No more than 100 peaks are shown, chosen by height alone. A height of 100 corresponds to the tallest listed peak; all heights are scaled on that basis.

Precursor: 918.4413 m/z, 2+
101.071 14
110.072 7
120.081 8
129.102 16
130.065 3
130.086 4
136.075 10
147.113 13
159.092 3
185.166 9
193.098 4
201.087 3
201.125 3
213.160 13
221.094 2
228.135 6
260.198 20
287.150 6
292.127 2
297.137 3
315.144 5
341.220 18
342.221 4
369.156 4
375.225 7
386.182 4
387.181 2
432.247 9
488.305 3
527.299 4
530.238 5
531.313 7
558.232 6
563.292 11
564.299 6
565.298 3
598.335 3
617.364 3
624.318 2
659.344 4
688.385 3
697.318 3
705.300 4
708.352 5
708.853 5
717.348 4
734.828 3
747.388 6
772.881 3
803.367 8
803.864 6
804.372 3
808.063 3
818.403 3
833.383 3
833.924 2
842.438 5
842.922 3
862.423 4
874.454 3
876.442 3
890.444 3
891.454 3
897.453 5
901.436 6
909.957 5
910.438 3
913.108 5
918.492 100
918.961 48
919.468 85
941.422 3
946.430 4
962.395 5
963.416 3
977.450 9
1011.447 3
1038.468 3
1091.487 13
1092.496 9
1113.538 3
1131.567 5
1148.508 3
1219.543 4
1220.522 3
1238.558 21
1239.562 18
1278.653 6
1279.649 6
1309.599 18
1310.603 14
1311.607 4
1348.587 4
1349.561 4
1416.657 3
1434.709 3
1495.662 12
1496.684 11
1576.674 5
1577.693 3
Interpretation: GYAEHFQEWAEIDLK 90%
Cleavages seen: 12 of 14
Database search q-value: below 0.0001
Protein: Beta-galactosidase (Celly_0405, F0RIB4)
Residues: 394-408
Measured neutral mass: 1834.868 Da
Residues the ladder does not order: G1-Y2, Q7-E8
Fragment annotation: 147.11 is y1, 260.20 is y2, 375.23 is y3, 488.31 is y4, 617.36 is y5, 688.39 is y6, 874.45 is y7, 1131.57 is y9, 1278.65 is y10, 708.35 is y11(2+), 772.88 is y12(2+), 221.09 is b2, 292.13 is b3, 558.23 is b5, 705.30 is b6, 962.40 is b8, 1219.54 is b10, 1348.59 is b11, 1576.67 is b13, 129.10 is y1-18, 130.09 is y1-17, 1113.54 is y9-18, 193.10 is a2, 530.24 is a5, 101.07 is imm Q, 110.07 is imm H, 120.08 is imm F, 136.08 is imm Y, 159.09 is imm W, 708.85 is y11(2+) 13C, 1279.65 is y10 13C

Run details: Organisms in this study: Cellulophaga lytica and Pseudosulfitobacter pseudonitzschiae. Experimental condition: material: cells from agar colonies; medium: RMAR agar (1.2% agar). Cleaved with trypsin. Instrument and fragmentation method: Orbitrap Exploris 480, HCD.